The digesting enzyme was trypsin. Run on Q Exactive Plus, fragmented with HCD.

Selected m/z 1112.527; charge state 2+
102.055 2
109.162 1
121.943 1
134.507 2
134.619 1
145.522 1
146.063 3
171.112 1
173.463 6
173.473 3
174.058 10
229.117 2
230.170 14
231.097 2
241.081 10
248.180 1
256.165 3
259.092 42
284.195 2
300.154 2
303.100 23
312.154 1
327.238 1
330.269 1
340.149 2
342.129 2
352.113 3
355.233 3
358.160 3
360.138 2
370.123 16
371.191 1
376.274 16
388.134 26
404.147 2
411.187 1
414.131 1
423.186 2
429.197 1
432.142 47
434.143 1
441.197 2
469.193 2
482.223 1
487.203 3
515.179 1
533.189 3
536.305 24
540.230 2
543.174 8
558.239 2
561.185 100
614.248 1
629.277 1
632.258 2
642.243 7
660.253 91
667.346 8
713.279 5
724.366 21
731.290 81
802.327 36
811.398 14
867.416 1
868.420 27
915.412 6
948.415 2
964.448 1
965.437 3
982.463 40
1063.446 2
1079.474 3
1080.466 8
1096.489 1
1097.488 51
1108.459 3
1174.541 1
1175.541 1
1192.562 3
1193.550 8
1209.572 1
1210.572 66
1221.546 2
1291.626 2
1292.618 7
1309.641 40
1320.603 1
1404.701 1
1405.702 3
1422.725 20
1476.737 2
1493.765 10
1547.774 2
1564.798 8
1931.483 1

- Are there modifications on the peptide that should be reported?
  Yes, the peptide carries acetylation on the N-terminus, carbamidomethylation on C17 and a TMT 6/10/11-plex tag on K18.

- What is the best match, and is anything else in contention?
  (ac)-MEEEVAALVIDNGSGMC(cam)K(tmt)
Estimated probability: 0.99

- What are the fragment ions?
  b4 (561.185); b5 (660.253); b6 (731.290); y9 (1210.572); y8 (1097.488); b3 (432.142); internal-EE (259.092); y10 (1309.641); y7 (982.463); b7 (802.327); y6 (868.420); internal-EEE (388.134); y2 (536.305); b2 (303.100); y4 (724.366); y11 (1422.725); y1 (376.274); internal-EEE-H2O (370.123); cleaved tag (230.170); y5 (811.398); internal-EE-H2O (241.081); b1 (174.058); y12 (1493.765); y9-NH3 (1193.550); b4-H2O (543.174); y8-NH3 (1080.466); y3 (667.346); y13 (1564.798); b5-H2O (642.243); y10-NH3 (1292.618); b8 (915.412); b6-H2O (713.279); y7-NH3 (965.437); y11-NH3 (1405.702); y9-H2O (1192.562); internal-EEV (358.160); y8-H2O (1079.474); internal-AAL (256.165); internal-VAAL (355.233); a1 (146.063); a4 (533.189); internal-EEEV (487.203); y13-NH3 (1547.774); internal-EE-CO (231.097); a3 (404.147); a5 (632.258); internal-EVA (300.154); imm E (102.055); internal-ALV (284.195); y10-H2O (1291.626); y12-NH3 (1476.737); internal-EEV-H2O (340.149); internal-EV (229.117); internal-EEVA (429.197); internal-EVAA (371.191); b3-H2O (414.131); y7-H2O (964.448); internal-VA (171.112)

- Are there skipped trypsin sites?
  Zero missed sites.